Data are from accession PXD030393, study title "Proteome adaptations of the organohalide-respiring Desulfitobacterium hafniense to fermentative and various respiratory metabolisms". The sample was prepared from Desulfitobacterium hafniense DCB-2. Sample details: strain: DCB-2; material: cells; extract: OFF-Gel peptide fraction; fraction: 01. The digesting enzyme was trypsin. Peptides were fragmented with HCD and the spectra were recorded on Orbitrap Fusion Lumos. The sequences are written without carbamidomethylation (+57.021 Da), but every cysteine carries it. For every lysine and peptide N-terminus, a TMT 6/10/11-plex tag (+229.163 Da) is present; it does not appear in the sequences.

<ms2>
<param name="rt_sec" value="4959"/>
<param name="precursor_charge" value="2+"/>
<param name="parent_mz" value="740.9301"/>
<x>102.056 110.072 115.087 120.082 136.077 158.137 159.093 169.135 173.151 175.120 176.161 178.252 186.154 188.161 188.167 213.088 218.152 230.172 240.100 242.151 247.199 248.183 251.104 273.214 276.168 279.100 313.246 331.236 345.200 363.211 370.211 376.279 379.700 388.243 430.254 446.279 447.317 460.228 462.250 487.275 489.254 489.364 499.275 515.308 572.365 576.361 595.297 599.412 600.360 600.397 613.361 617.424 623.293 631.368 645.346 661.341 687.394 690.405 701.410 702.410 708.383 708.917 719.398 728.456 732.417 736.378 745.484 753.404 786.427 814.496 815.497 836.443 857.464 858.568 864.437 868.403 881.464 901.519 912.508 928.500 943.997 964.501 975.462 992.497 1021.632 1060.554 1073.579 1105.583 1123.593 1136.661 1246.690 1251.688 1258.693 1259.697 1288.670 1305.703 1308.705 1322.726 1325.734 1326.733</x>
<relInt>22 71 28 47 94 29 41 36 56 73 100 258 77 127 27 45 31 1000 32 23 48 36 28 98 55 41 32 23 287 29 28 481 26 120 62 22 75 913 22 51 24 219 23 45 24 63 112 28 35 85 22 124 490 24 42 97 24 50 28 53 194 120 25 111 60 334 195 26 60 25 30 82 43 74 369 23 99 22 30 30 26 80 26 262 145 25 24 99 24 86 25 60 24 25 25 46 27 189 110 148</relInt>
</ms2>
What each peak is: 376.279 y1; 489.364 y2; 617.424 y3; 745.484 y4; 858.568 y5; 1021.632 y6; 1136.661 y7; 345.200 b1; 460.228 b2; 623.293 b3; 736.378 b4; 864.437 b5; 992.497 b6; 1105.583 b7; 599.412 y3-H2O; 600.397 y3-NH3; 728.456 y4-NH3; 975.462 b6-NH3; 595.297 a3; 708.383 a4; 836.443 a5; 964.501 a6; 732.417 p-NH3^2+; 242.151 IQ internal; 251.104 DY-CO internal; 279.100 DY internal; 370.211 IQQ internal; 136.077 Y immonium; 230.172 cleaved tag
Peptide call: DDYIQQLK, 99%
PTMs: only the fixed ones
Formula: C61[13C]8H111N13[15N]2O20
Intensity explained: 62%
Cleavages seen: 7 of 7
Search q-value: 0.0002
Protein's organism: Desulfitobacterium hafniense
Residues whose order the peaks leave open: none